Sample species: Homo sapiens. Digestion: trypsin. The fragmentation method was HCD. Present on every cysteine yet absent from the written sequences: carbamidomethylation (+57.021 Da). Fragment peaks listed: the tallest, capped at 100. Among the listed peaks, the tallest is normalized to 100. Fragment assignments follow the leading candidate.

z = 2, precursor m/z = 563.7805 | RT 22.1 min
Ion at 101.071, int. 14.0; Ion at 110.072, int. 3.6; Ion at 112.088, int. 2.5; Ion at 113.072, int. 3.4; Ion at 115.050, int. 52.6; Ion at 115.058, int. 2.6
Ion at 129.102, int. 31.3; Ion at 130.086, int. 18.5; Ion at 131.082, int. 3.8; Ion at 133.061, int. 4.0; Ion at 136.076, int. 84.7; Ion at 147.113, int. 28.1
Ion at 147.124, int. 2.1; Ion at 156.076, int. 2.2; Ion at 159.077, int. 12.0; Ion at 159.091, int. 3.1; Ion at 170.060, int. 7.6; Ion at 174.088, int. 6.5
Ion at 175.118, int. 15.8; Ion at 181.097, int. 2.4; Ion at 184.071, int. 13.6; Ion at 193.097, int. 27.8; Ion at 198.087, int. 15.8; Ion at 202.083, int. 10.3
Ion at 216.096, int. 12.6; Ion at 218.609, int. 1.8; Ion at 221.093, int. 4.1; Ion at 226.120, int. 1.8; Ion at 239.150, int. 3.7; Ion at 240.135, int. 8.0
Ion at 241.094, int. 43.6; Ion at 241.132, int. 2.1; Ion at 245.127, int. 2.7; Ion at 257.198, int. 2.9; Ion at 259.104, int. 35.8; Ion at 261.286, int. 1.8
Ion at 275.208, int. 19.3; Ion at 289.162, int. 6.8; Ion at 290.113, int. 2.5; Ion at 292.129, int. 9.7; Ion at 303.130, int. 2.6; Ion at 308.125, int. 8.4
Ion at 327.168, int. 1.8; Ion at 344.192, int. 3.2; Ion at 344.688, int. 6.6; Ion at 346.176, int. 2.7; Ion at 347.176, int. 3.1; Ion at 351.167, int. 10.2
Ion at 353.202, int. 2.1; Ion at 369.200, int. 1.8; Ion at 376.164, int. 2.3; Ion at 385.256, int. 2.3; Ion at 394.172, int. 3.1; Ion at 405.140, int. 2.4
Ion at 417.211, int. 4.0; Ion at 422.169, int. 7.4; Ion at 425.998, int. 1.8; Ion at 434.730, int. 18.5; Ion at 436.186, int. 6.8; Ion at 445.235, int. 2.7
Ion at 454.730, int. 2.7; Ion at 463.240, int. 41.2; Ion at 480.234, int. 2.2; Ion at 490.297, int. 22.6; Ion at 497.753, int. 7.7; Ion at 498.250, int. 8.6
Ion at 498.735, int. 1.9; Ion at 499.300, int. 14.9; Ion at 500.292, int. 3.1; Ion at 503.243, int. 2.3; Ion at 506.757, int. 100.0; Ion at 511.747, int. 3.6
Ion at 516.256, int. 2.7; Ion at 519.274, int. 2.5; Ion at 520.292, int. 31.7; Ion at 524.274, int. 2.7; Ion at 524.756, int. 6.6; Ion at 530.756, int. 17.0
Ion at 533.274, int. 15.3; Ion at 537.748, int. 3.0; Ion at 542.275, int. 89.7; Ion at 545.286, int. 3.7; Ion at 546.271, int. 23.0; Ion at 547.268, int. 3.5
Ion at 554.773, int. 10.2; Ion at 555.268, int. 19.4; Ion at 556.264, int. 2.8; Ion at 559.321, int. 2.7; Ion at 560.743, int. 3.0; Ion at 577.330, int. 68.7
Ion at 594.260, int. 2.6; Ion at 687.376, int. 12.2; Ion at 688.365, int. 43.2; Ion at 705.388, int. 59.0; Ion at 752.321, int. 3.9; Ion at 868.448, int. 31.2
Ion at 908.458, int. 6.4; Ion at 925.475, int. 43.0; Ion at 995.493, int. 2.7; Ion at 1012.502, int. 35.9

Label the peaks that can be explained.
- 147.113: y1 +K
- 275.208: y2 +K
- 490.297: y4 +SQ
- 577.330: y5 +S
- 705.388: y6 +Q
- 353.202: y6^2+
- 868.448: y7 +Y
- 434.730: y7^2+
- 925.475: y8 +G
- 463.240: y8^2+
- 1012.502: y9 +S
- 506.757: y9^2+
- 115.050: b1 +(carb)-A
- 202.083: b2 +S
- 259.104: b3 +G
- 422.169: b4 +Y
- 129.102: y1-H2O
- 130.086: y1-NH3
- 257.198: y2-H2O
- 385.256: y3-H2O
- 559.321: y5-H2O
- 687.376: y6-H2O
- 688.365: y6-NH3
- 344.192: y6-H2O^2+
- 344.688: y6-NH3^2+
- 454.730: y8-NH3^2+
- 497.753: y9-H2O^2+
- 184.071: b2-H2O
- 241.094: b3-H2O
- 174.088: a2
- 394.172: a4
- 554.773: prec-H2O^2+
- 555.268: prec-NH3^2+
- 193.097: GY-CO internal
- 198.087: QS-H2O internal
- 216.096: QS internal
- 221.093: GY internal
- 290.113: SGY-H2O internal
- 292.129: YQ internal
- 303.130: QSS internal
- 308.125: SGY internal
- 436.186: SGYQ internal
- 101.071: imm. Q
- 136.076: imm. Y
- 498.250: y9-H2O^2+ iso1

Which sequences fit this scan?
(carb)-ASGYQSSQKK (confidence 99%)

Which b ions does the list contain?
b1, b2, b3 and b4.